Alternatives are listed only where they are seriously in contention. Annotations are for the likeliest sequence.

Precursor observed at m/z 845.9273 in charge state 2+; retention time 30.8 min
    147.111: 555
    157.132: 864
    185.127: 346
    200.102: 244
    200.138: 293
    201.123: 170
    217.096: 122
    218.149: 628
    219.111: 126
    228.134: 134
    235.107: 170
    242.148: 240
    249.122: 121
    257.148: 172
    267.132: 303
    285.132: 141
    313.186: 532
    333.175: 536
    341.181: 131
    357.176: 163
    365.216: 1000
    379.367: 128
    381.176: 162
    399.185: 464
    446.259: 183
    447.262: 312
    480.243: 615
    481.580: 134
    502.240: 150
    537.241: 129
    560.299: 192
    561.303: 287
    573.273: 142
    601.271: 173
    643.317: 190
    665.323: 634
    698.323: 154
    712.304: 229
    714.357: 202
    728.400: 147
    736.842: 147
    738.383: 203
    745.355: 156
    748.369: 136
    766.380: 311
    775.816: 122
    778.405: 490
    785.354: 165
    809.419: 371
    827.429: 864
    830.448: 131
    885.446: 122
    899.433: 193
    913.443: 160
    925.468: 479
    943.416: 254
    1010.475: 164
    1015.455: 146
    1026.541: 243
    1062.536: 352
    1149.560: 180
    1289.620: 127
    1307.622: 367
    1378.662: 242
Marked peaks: y(3) at 365.216 | a(2) at 157.132 | y(6) at 665.323 | y(2) at 218.149 | y(4) at 480.243 | y(1) at 147.111 | b(3) at 313.186 | y(7) at 778.405 | y(8) at 925.468 | y(12) at 1307.622 | y(9) at 1062.536 | b(2) at 185.127 | b(8) at 766.380 | y(2)-H2O at 200.138 | int(QA) at 200.102 | b(10) at 1026.541 | y(13) at 1378.662 | int(LQ) at 242.148 | a(8) at 738.383 | y(10) at 1149.560 | y(2)-NH3 at 201.123 | b(9) at 913.443 | y(14)-NH3++ at 745.355 | int(HF) at 285.132 | b(8)-H2O at 748.369 | y(12)-H2O at 1289.620 | int(FA) at 219.111 | a(9) at 885.446
First choice: ALQAGTSHFLGQN(deam)FAK
ID confidence: 98%
Next best: none in contention
Intensity explained: 56%
Neutral mass: 1689.840 Da

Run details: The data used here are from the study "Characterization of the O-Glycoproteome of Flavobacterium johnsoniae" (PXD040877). Organism(s): Flavobacterium johnsoniae UW101. The sample: strain: UW101; material: soluble fraction; extract: SDS-PAGE gel bands, trypsin digest. Proteolytic enzyme: trypsin. Mass spectrometer: Orbitrap Fusion Lumos.